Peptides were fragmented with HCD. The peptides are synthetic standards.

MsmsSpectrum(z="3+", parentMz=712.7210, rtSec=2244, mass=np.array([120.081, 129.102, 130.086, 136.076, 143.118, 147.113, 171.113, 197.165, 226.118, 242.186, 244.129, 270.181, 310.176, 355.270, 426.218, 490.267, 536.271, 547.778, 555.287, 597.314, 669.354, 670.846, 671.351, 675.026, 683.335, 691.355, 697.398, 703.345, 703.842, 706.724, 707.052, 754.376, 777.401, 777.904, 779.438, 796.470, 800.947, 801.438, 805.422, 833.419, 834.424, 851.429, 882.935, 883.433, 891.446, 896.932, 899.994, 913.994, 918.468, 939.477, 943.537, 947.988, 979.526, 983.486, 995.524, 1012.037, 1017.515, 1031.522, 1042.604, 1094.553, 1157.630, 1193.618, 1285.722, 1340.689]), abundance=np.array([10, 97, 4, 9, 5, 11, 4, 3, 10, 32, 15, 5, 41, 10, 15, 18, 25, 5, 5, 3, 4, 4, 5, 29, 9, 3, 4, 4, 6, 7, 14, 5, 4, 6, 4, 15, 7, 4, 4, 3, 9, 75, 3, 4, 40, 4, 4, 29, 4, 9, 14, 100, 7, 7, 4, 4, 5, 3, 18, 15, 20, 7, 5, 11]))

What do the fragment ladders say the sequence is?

A neutral mass of 2135.141 Da follows from the precursor at m/z 712.7210 with charge 3+.

y-ion series, C-terminus onward, starting at 19.018 (water plus a proton):
y1 147.113: +128.095 = K
y2 310.176: +163.063 = Y
y4 536.271: +226.095 = maybe E + P; order not shown
y5 683.335: +147.064 = F
y6 754.376: +71.041 = A
y7 851.429: +97.053 = P
y8 979.526: +128.097 = K
y9 1094.553: +115.027 = D
y10 1193.618: +99.065 = V
y11 1340.689: +147.071 = F
From the last y ion to the intact peptide (MH+): 795.46 = a gap that this step does not resolve

b ladder, starting at 1.007 for a proton, read from the N-terminus:
b2 242.186: +241.179 = maybe K + L/I; order not shown
b3 355.270: +113.084 = L/I
b? 697.398: +342.128 = a gap that this step does not resolve
b? 796.470: +99.072 = V
b? 943.537: +147.067 = F
b? 1042.604: +99.067 = V
b? 1157.630: +115.026 = D
b? 1285.722: +128.092 = K

So far the sequence reads [241.179]L[342.128]VFVDKPAF[226.095]YK, with masses in place of the unread parts. L is written for L/I.

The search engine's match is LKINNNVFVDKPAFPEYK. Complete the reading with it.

241.179: LK, 241.179 by calculation
342.128: NNN, 342.129 by calculation
226.095: PE, 226.095 by calculation
Total: 2135.142 Da calculated, 2135.141 Da from the precursor.

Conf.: almost certain, 99%
Identified fragments: 120.081 = imm. F, 129.102 = y1-H2O, 130.086 = y1-NH3, 136.076 = imm. Y, 147.113 = y1, 242.186 = b2, 244.129 = int(DK), 310.176 = y2, 355.270 = b3, 426.218 = y7++, 490.267 = y8++, 536.271 = y4, 547.778 = y9++, 597.314 = y10++, 670.846 = y11++, 671.351 = y11++ M+1, 675.026 = y17+++, 683.335 = y5, 697.398 = b6, 706.724 = precursor-H2O+++, 707.052 = precursor-NH3+++, 754.376 = y6, 777.401 = y13++, 777.904 = y13++ M+1, 779.438 = b7-NH3, 796.470 = b7, 800.947 = b14++, 833.419 = y7-H2O, 834.424 = y14++, 851.429 = y7, 882.935 = y15-NH3++, 883.433 = y15-NH3++ M+1, 891.446 = y15++, 913.994 = b16++, 939.477 = y16-NH3++, 943.537 = b8, 947.988 = y16++, 979.526 = y8, 995.524 = b17++, 1012.037 = y17++, 1042.604 = b9, 1094.553 = y9, 1157.630 = b10, 1193.618 = y10, 1285.722 = b11, 1340.689 = y11